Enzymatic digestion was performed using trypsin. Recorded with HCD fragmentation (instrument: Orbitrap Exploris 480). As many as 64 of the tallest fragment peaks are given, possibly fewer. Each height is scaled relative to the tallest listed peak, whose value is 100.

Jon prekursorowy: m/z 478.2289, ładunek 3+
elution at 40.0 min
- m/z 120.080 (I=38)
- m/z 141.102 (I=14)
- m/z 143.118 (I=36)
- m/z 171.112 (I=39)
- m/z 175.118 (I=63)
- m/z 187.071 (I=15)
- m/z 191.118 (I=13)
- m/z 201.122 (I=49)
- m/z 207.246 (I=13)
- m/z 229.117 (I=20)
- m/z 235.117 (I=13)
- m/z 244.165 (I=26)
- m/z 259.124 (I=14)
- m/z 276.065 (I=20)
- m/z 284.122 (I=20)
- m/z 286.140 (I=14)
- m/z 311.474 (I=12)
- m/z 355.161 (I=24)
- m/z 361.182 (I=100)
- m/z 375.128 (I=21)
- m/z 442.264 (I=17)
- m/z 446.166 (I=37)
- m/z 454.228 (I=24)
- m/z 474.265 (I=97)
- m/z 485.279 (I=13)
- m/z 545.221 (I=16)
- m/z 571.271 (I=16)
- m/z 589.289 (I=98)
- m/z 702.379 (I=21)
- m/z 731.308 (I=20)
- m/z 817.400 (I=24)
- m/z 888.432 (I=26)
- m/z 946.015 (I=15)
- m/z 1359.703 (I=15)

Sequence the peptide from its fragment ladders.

In neutral form, the 3+ precursor at m/z 478.2289 has a mass of 1431.665 Da.

y series, read from the C-terminus, beginning at water plus a proton (19.018):
y1 175.118: +156.100 = R
y? 361.182: +186.064 = a mass that would fit W, or A + D, or E + G
y? 474.265: +113.083 = L/I
y? 589.289: +115.024 = D
y? 702.379: +113.090 = L/I
y? 817.400: +115.021 = D
y? 888.432: +71.032 = A
From the last y ion up to MH+: 544.24 = a gap, left open

b series, N-terminal end first, starting from the mass of a proton (1.007):
b2 171.112: +170.105 = a mass that would fit A + V, or G + L/I
b3 286.140: +115.028 = D
b4 446.166: +160.026 = C(+57.02)
b? 731.308: +285.142 = a mass that would fit E + R, or V + W

Given the precursor mass, the b ion at 446.166 and the y ion at 888.432 break bonds that are 99.08 apart: V

Combined: {170.105}DC(cam)VADLDL{186.064}R. These steps give only the mass of each gap. Read L as L or I.

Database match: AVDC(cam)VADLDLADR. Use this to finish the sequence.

170.105 = AV (calculated 170.106)
186.064 = AD (calculated 186.064)
Peptide mass: 1431.666 Da (calculated).

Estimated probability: 99%
Fragment assignments: a2 = 143.118, b2 = 171.112, y1 = 175.118, AD internal = 187.071, DL-CO internal = 201.122, DL internal = 229.117, DC(cam) internal = 276.065, b3 = 286.140, y3 = 361.182, b4 = 446.166, y4 = 474.265, y5 = 589.289, y6 = 702.379, b7 = 731.308, y7 = 817.400, y8 = 888.432